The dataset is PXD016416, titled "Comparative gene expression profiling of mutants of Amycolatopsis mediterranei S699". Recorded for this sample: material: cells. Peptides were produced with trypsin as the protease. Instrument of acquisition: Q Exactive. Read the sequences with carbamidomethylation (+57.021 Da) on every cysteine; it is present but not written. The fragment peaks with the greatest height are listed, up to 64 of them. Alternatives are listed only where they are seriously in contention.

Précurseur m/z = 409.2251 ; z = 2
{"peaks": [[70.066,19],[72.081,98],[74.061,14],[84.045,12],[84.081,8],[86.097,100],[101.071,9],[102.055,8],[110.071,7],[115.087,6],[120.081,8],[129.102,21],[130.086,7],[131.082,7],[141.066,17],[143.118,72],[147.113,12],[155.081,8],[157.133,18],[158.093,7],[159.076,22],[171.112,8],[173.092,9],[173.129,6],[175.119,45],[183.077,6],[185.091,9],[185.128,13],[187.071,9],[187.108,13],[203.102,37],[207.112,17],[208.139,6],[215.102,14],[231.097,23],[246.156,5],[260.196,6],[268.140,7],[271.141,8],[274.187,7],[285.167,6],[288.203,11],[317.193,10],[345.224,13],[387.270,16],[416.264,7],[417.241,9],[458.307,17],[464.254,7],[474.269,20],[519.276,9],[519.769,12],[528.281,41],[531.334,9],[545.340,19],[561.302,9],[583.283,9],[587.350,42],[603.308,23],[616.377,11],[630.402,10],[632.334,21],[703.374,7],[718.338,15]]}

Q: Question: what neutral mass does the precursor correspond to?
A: In daltons, 816.436, from (m/z − 1.00728) × 2.

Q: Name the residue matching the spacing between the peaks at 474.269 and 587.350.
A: That is a gap of 113.081, so it matches leucine or isoleucine (L/I) (residue mass 113.084).

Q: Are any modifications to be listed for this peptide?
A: None.

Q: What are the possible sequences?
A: TELEVAR
Probability correct: 98%

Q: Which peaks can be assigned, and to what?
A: [(86.097, "immonium L/I"), (72.081, "immonium V"), (175.119, "y1"), (587.350, "y5"), (203.102, "a2"), (231.097, "b2"), (474.269, "y4"), (74.061, "a1"), (345.224, "y3"), (84.045, "immonium E-H2O"), (102.055, "immonium E"), (158.093, "y1-NH3"), (246.156, "y2")]
Likely co-fragmented peptide: EAASALVR [z=2] - y2 274.187, y3 387.270, y4 458.307, y5 545.340, y6 616.377